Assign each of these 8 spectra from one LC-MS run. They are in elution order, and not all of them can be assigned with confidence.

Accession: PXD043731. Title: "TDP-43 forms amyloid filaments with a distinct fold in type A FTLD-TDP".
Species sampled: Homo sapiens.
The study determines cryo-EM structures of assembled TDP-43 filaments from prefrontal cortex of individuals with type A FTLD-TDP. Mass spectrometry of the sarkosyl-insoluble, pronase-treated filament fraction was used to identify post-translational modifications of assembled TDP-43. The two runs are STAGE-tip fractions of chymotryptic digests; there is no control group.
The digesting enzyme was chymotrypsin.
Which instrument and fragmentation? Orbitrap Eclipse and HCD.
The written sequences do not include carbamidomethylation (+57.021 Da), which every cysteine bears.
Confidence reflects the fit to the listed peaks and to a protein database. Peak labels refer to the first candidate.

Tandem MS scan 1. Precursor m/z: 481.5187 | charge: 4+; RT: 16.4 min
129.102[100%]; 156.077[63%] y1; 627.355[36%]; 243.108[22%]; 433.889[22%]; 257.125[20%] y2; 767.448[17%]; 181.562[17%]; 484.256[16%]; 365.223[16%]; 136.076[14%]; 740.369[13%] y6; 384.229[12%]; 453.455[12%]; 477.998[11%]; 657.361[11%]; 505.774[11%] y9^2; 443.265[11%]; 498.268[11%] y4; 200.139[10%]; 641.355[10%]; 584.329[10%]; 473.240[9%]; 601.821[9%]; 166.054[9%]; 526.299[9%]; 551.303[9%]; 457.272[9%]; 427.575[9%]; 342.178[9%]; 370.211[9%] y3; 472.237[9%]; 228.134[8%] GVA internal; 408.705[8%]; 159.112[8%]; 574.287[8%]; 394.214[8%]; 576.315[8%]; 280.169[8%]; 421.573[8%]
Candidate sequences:
* GSKNRTIGVAAKNQQITH, 0.90

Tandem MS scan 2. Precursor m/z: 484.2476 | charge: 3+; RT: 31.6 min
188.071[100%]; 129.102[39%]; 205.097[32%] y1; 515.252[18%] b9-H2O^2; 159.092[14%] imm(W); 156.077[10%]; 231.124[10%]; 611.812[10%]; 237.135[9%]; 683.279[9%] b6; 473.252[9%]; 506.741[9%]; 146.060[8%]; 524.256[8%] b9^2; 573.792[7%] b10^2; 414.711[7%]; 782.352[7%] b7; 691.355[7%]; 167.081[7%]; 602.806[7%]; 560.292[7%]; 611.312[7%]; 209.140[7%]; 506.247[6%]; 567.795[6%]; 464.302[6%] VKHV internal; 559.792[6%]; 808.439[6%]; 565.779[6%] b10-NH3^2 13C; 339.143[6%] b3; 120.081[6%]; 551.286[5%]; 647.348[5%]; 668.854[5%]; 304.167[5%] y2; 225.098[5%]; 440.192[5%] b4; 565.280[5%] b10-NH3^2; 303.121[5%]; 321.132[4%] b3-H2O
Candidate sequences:
* NSHTQDVKHVVW with an M+1 precursor, 0.99

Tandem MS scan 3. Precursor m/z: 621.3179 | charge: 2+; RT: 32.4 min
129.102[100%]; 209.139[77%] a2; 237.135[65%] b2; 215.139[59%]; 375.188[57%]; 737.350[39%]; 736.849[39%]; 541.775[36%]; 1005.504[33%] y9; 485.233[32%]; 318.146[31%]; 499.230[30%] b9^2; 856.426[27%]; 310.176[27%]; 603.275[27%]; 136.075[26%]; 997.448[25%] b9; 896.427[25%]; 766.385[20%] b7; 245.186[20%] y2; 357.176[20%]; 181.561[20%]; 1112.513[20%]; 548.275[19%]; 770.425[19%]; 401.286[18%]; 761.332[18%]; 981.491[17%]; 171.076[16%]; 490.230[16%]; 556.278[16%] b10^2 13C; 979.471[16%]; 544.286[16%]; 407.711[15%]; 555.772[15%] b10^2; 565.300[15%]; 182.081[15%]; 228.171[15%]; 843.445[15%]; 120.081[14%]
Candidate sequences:
* HVGNKTECALL, 0.75

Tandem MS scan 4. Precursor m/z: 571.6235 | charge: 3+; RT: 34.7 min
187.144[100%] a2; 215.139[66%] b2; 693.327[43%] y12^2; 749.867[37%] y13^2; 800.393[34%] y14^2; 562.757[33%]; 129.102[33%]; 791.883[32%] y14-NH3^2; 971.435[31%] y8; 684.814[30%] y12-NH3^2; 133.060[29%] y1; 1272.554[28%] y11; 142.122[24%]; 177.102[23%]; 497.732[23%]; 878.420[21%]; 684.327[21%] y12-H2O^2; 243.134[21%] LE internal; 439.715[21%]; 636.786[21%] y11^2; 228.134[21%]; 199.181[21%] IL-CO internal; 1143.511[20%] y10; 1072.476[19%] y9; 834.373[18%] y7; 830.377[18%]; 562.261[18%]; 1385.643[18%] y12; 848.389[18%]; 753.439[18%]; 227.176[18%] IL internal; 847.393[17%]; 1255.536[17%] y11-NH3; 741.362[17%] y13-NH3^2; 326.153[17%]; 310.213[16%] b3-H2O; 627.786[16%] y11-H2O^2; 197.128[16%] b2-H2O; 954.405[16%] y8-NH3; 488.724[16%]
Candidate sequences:
* ITILEATHRNQSSEN, 0.99

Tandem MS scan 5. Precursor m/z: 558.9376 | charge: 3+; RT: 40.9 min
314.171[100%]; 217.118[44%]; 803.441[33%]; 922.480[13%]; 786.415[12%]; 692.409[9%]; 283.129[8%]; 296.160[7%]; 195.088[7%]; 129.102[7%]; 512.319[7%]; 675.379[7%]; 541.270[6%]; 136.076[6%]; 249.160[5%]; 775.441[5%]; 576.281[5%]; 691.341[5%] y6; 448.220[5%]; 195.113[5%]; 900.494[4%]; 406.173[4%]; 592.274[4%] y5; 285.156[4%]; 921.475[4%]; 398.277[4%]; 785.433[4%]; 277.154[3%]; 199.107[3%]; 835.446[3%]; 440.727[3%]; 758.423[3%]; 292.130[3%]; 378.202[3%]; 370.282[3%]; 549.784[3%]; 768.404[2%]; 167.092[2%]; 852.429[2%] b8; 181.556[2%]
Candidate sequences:
* VSHKADVDMVDKSGW with an M+1 precursor, 0.60

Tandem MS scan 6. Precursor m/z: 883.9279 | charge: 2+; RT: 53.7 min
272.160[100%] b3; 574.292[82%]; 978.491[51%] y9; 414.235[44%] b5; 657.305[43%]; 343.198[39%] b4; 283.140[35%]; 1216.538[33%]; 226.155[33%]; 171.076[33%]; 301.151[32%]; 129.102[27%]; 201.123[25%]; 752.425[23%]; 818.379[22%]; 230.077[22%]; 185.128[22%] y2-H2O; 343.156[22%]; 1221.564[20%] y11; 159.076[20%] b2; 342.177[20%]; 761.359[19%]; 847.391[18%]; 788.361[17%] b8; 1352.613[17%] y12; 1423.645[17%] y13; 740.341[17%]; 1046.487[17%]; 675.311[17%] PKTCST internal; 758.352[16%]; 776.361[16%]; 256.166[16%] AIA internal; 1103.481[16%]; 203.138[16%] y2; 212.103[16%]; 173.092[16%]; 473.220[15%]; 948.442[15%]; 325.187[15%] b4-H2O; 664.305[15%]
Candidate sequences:
* SAIAAMNEPKTCSTTAL with an M+1 precursor, 0.90

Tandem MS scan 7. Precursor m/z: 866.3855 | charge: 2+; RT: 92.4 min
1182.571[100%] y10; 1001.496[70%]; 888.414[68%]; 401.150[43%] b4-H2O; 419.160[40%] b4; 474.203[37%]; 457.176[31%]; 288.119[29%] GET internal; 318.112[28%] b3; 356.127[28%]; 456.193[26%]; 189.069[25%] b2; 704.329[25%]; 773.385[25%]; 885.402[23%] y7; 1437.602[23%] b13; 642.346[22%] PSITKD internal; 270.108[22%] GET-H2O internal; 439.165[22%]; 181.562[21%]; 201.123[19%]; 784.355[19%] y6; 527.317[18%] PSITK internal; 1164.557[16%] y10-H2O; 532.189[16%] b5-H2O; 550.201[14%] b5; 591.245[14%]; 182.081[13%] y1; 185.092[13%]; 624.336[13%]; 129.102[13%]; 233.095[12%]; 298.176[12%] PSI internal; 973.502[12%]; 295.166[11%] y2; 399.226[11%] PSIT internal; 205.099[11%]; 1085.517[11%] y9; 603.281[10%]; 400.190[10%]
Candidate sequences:
* MGETMPSITKDMDLY, 0.99

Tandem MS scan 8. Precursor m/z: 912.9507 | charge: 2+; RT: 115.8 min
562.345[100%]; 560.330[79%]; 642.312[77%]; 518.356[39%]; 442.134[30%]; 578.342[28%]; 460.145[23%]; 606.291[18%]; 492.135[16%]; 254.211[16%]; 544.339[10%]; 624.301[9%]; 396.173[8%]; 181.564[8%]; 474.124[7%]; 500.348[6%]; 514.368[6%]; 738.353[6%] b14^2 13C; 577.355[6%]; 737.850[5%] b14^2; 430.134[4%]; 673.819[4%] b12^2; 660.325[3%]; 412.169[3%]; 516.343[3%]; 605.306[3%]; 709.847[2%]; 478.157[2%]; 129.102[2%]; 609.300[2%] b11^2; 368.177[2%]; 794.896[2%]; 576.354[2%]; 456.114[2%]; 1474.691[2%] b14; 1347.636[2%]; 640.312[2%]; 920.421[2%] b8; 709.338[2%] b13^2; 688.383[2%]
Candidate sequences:
* HADLRPDDSPLEAGLAF with an M+1 precursor, 0.75